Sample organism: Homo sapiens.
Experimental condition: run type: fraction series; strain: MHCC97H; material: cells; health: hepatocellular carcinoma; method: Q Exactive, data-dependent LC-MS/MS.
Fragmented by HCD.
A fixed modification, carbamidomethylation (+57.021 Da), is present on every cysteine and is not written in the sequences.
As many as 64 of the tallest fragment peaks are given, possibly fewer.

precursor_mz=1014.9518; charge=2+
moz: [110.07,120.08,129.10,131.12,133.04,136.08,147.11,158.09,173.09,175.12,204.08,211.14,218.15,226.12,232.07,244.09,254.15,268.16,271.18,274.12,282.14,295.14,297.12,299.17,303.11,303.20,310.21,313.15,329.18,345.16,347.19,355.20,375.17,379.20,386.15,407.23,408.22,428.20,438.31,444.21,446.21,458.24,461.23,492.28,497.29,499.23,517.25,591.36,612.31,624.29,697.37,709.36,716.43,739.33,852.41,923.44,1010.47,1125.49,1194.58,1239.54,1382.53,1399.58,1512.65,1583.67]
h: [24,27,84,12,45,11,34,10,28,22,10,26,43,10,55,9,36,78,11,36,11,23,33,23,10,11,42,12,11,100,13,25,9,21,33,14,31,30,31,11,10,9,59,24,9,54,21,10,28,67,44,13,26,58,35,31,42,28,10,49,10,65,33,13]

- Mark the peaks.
  345.16 int(ICA); 129.10 y1-H2O; 268.16 b3-H2O; 624.29 y5; 1399.58 y12; 461.23 y4; 739.33 y6; 232.07 int(CA); 499.23 b5-H2O; 1239.54 y11; 133.04 C(cam) immonium; 218.15 y2; 1010.47 y9; 274.12 int(IC); 852.41 y7; 147.11 y1; 1512.65 y13; 923.44 y8; 428.20 b4-H2O; 612.31 b6-H2O; 173.09 b2; 1125.49 y10; 517.25 b5; 1583.67 y14; 347.19 y3; 136.08 Y immonium; 444.21 y4-NH3; 329.18 y3-H2O; 204.08 int(CA-CO); 1382.53 y12-NH3; 446.21 b4; 458.24 int(ICAL); 375.17 int(TIC); 244.09 int(NE)

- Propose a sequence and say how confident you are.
  #1 ATICALCNDSALDYNEAK (near certain, 99%)

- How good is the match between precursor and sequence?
  The theoretical value, m/z 1014.9537, yields a relative error of -1.9 ppm.

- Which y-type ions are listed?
  y1, y2, y3, y4, y5, y6, y7, y8, y9, y10, y11, y12, y13 and y14.

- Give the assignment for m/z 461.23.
  The signal at m/z 461.23 is annotated y4: the last 4 residues (NEAK), charge 1+.